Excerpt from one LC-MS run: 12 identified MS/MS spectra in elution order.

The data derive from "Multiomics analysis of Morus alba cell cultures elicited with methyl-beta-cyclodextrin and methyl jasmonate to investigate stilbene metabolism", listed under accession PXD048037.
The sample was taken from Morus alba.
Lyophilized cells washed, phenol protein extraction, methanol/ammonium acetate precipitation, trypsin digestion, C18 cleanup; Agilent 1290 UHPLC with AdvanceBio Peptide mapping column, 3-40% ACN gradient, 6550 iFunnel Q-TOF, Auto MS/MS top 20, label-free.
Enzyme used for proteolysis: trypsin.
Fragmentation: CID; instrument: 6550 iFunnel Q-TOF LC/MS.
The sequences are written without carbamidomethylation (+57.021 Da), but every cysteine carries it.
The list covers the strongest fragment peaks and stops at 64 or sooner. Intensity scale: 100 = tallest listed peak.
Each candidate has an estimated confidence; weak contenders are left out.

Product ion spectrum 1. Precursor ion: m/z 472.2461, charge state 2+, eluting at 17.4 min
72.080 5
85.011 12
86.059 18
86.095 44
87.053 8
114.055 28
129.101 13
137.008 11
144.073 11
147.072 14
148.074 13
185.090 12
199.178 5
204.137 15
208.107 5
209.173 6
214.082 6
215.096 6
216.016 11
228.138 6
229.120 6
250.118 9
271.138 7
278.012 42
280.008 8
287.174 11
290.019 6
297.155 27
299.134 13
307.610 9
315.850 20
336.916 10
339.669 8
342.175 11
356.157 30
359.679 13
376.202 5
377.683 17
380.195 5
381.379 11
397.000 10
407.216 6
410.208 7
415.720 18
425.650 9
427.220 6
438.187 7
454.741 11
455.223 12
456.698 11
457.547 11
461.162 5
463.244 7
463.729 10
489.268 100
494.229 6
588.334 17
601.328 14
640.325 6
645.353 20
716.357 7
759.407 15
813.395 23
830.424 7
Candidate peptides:
* [+42.0106]-AANGVPSTGK [0.99]
Neutral mass: 942.478 Da
Peaks accounted for:
489.268: y5
356.157: b4
114.055: b1
813.395: y9-NH3
645.353: y7
86.059: a1
415.720: y9++
588.334: y6
759.407: y8
204.137: y2
129.101: y1-H2O
299.134: b3
455.223: b5
185.090: b2
287.174: y3-H2O
342.175: int ANGV
463.729: parent-NH3++
463.244: parent-H2O++
271.138: a3
830.424: y9
407.216: y9-NH3++
72.080: Imm-V

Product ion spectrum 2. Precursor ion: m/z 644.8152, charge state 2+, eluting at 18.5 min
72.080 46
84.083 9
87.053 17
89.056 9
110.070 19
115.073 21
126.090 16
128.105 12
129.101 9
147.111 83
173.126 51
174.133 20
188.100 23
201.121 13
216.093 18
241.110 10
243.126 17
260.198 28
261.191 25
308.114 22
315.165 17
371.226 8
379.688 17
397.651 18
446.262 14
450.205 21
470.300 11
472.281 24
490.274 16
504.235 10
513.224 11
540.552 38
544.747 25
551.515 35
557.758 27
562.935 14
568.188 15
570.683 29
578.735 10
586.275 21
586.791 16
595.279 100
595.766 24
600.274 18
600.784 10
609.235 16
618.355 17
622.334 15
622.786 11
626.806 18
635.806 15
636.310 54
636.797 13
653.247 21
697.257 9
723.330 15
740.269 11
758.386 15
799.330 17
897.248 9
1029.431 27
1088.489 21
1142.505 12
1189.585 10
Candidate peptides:
* VTNSEHMTELK [0.99]
Neutral mass: 1287.616 Da
Peaks accounted for:
595.279: y10++
147.111: y1
636.310: parent-NH3++
173.126: a2
72.080: Imm-V
260.198: y2
1029.431: b9
544.747: y9++
472.281: y4-H2O
1088.489: y9
586.275: y10-H2O++
110.070: Imm-H
799.330: b7
379.688: y6++
315.165: b3
490.274: y4
635.806: parent-H2O++
758.386: y6
201.121: b2
1142.505: b10
513.224: b5-H2O
129.101: y1-H2O
371.226: y3-H2O

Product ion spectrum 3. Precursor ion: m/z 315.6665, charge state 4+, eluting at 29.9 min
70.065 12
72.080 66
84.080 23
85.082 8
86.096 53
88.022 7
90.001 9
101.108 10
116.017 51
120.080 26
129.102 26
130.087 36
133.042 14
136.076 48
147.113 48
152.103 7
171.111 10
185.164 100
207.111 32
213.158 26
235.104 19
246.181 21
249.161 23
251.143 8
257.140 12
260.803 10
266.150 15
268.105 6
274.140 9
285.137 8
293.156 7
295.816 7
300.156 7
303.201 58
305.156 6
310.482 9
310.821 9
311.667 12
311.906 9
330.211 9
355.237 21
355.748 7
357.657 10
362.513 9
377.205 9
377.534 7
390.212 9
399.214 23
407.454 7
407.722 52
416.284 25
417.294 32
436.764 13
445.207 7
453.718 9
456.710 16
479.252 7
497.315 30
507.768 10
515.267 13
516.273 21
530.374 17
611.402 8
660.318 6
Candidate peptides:
* FHWKPTCGVK [0.99]
Neutral mass: 1258.637 Da
Peaks accounted for:
72.080: Imm-V
303.201: y3
147.113: y1
130.087: y1-NH3
120.080: Imm-F
129.102: y1-H2O
399.214: b6++
84.080: Imm-K-NH3
246.181: y2
133.042: Imm-C(cam)
70.065: Imm-P
257.140: a2
101.108: Imm-K
285.137: b2
152.103: y3++
479.252: y8-H2O++
300.156: b4++

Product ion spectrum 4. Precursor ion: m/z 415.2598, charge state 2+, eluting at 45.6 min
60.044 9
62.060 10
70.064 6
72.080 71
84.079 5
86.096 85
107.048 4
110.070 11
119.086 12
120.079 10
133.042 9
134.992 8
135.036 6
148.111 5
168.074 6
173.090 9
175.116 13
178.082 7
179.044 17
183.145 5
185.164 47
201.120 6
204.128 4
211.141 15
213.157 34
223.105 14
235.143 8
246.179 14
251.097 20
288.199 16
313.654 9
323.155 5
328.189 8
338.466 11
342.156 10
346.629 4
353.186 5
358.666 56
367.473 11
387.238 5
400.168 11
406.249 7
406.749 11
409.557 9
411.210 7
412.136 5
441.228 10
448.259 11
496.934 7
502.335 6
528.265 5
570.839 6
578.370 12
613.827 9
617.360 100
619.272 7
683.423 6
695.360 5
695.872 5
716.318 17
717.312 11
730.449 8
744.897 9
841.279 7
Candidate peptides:
* VLDTILR [0.95]
Neutral mass: 828.505 Da
Peaks accounted for:
617.360: y5
86.096: Imm-L/I
72.080: Imm-V
185.164: a2
213.157: b2
288.199: y2
175.116: y1
406.749: parent-NH3++
730.449: y6
328.189: b3
406.249: parent-H2O++
502.335: y4

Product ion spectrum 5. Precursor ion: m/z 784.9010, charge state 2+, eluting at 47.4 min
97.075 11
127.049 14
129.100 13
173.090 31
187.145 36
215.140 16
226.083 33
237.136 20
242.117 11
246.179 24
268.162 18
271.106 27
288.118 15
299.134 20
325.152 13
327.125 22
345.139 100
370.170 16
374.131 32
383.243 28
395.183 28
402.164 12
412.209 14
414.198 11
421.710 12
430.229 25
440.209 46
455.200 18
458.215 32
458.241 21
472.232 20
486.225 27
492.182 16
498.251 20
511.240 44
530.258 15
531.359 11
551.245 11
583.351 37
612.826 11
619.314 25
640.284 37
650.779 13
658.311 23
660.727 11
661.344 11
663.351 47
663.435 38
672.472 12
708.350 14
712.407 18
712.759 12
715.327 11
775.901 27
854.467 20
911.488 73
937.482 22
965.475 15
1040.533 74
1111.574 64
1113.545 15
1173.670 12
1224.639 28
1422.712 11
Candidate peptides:
* GDATLAEGAAESLHVK [0.99]
Neutral mass: 1567.787 Da
Peaks accounted for:
345.139: b4
1040.533: y10
911.488: y9
1111.574: y11
663.351: y13++
440.209: b5-H2O
583.351: y5
640.284: b7-H2O
226.083: b3-H2O
173.090: int AT
1224.639: y12
383.243: y3
775.901: parent-H2O++
246.179: y2
658.311: b7
327.125: b4-H2O
237.136: int HV
854.467: y8
712.407: y6
288.118: int DAT
129.100: y1-H2O
612.826: y12++
715.327: b8
1422.712: b15

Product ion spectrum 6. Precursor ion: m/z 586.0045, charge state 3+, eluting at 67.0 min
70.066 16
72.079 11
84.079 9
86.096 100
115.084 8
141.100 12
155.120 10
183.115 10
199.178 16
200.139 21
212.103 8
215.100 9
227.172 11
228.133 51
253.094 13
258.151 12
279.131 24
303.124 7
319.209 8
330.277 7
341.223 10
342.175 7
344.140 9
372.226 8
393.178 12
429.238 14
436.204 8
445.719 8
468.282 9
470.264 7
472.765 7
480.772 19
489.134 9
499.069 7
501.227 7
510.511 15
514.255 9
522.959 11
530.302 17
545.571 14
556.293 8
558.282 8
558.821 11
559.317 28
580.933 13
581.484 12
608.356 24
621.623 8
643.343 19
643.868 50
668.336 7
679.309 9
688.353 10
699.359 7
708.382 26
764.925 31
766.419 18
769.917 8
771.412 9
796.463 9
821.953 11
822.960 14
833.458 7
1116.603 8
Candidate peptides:
* LNLEAVGVELDKTGAVK [0.99]
Neutral mass: 1754.992 Da
Peaks accounted for:
86.096: Imm-L/I
228.133: b2
643.868: y13++
764.925: y15++
708.382: y14++
608.356: y12++
200.139: a2
480.772: y9++
530.302: y10++
72.079: Imm-V
558.821: y11++
821.953: y16++
341.223: b3
796.463: b8
84.079: Imm-K-NH3
470.264: b4

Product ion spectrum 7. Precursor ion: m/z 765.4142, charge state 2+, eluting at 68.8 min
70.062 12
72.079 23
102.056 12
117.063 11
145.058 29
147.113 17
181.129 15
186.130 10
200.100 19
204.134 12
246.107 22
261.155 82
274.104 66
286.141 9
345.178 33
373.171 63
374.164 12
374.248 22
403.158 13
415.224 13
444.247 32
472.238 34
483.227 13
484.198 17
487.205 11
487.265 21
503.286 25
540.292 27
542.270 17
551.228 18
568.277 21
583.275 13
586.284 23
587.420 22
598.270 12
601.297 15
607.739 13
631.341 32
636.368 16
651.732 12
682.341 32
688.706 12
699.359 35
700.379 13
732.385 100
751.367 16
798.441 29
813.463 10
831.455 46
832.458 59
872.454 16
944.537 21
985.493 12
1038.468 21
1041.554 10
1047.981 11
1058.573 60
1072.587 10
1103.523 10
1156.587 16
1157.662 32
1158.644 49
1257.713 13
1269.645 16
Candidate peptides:
* SGEVVNLVTQELGGK [0.99]
Neutral mass: 1528.814 Da
Peaks accounted for:
732.385: y7
261.155: y3
274.104: b3
373.171: b4
1058.573: y10
831.455: y8
699.359: b7
472.238: b5
345.178: a4
1157.662: y11
444.247: a5
682.341: b7-NH3
631.341: y6
798.441: b8
503.286: y5
72.079: Imm-V
586.284: b6
246.107: a3
568.277: b6-H2O
944.537: y9
147.113: y1
1156.587: b11
1269.645: b12
102.056: Imm-E
204.134: y2
1041.554: y10-NH3
813.463: y8-H2O
286.141: int GEV

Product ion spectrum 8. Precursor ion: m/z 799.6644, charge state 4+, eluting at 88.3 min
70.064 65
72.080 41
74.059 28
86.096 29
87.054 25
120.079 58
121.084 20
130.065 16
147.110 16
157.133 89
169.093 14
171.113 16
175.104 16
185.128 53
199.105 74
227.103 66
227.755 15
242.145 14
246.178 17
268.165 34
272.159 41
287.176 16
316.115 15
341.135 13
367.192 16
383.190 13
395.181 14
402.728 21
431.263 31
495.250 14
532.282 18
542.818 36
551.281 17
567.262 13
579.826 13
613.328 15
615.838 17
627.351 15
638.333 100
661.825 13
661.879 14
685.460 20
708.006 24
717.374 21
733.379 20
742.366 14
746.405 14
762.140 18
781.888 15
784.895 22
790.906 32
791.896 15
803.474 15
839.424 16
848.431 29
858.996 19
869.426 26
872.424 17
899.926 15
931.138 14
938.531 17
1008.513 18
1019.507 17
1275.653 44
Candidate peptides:
* AITTGWLHPTINQFNPEPAVDFDTVANVK [0.90]
Neutral mass: 3194.628 Da
Peaks accounted for:
638.333: y12++
157.133: a2
199.105: int PT
227.103: int PE
70.064: Imm-P
120.079: Imm-F
185.128: b2
1275.653: y12
72.080: Imm-V
272.159: int TVA
268.165: b3-H2O
790.906: b14++
431.263: y4
86.096: Imm-L/I
74.059: y1++
87.054: Imm-N
717.374: b13++
1008.513: y9
246.178: y2
839.424: b15-NH3++
147.110: y1
171.113: int AV
746.405: y7
742.366: y14-H2O++
383.190: int PAVD

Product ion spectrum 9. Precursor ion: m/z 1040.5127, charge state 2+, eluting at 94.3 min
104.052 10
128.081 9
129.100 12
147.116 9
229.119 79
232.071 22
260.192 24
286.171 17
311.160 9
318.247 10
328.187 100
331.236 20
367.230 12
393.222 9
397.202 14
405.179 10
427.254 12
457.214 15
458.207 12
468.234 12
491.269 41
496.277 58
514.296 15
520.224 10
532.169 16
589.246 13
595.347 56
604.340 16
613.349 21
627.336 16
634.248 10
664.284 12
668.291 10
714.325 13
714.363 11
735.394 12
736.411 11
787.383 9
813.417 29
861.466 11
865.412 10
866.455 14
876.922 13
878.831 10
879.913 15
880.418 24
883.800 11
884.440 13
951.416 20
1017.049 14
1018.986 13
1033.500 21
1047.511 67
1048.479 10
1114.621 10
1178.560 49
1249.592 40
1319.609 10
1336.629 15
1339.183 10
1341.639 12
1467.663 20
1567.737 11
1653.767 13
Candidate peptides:
* DLVVSVMSAMGEEQICALK [0.99]
Neutral mass: 2079.011 Da
Peaks accounted for:
328.187: b3
229.119: b2
1047.511: y9
496.277: b5-H2O
595.347: b6-H2O
1178.560: y10
491.269: y4
1249.592: y11
813.417: b8-H2O
260.192: y2
1033.500: b10
613.349: b6
331.236: y3
1467.663: y13
604.340: y5
1336.629: y12
514.296: b5
1653.767: y15
876.922: y16++
884.440: b9-H2O
427.254: b4
861.466: y7
1319.609: y12-NH3
104.052: Imm-M
405.179: int SVMS

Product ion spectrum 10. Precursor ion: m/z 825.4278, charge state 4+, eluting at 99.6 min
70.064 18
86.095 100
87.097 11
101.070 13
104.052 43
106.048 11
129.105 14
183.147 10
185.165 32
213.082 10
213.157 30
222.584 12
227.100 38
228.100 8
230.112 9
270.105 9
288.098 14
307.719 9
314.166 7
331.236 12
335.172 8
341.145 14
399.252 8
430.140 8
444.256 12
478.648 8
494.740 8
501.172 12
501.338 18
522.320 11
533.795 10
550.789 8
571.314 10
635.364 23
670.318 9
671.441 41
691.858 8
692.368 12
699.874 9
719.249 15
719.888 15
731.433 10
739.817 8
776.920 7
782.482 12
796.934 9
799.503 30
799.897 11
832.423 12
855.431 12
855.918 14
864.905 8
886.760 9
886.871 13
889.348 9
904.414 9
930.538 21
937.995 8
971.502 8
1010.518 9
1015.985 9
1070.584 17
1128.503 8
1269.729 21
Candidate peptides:
* LVVDAETDKVLGASMCGPDAPEIMQGIAVALK [0.90]
Neutral mass: 3297.682 Da
Peaks accounted for:
86.095: Imm-L/I
104.052: Imm-M
671.441: y7
227.100: int PE
185.165: a2
799.503: y8
213.157: b2
635.364: y12++
1269.729: y12
930.538: y9
70.064: Imm-P
501.338: y5
1070.584: b10
719.888: y14-NH3++
341.145: int GPDA
101.070: Imm-Q
331.236: y3
782.482: y8-NH3
87.097: Imm-L/I 13C
522.320: y10++
307.719: y6++
270.105: int GPD
796.934: y16-NH3++
699.874: b14++
971.502: b9
430.140: int CGPD
864.905: b17-H2O++
776.920: y15++

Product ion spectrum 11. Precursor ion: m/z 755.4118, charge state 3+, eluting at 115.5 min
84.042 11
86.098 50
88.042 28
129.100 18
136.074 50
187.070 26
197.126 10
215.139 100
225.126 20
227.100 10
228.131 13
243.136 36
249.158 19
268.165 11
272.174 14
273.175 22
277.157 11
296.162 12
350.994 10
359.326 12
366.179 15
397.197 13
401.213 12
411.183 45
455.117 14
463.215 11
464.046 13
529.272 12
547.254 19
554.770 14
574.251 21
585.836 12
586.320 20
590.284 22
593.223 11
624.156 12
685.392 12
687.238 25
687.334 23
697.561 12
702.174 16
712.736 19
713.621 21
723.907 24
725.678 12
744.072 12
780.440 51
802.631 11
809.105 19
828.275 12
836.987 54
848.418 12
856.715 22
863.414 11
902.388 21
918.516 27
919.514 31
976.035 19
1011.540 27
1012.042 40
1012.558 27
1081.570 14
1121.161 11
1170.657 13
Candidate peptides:
* ELADYIIYIIDVSAGDKIPR [0.90]
Neutral mass: 2263.214 Da
Peaks accounted for:
215.139: a2
836.987: y15++
780.440: y14++
136.074: Imm-Y
86.098: Imm-L/I
411.183: b4-H2O
1012.042: y18++ 13C
243.136: b2
1011.540: y18++
918.516: y16++
723.907: y13++
687.334: b6-H2O
574.251: b5-H2O
225.126: b2-H2O
976.035: y17++
272.174: y2
1170.657: y11
585.836: y11++
296.162: b3-H2O
685.392: y6
277.157: int YI

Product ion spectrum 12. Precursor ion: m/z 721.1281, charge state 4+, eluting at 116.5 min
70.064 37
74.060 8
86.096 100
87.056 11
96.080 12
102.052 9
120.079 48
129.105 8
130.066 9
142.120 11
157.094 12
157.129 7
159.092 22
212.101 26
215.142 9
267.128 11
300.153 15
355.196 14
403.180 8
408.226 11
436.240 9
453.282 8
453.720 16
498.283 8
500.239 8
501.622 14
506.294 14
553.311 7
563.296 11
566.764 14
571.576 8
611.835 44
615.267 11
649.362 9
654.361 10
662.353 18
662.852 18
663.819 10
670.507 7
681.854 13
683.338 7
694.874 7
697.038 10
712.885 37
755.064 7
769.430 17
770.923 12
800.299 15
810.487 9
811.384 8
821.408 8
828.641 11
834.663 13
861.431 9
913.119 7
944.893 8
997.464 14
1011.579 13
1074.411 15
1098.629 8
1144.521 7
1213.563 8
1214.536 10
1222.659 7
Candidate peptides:
* IADPDGLEWFSIITTPNPIFTHLAGR [0.90]
Neutral mass: 2880.483 Da
Peaks accounted for:
86.096: Imm-L/I
120.079: Imm-F
611.835: y11++
70.064: Imm-P
712.885: y13++
212.101: int PN
159.092: Imm-W
662.852: y12++ 13C
662.353: y12++
769.430: y14++
300.153: b3
997.464: b9
506.294: y9++
1011.579: y9
408.226: y11+++
87.056: Imm-N
654.361: y6
74.060: Imm-T
811.384: b8
1213.563: b11-H2O
553.311: y5
1144.521: b10
1222.659: y11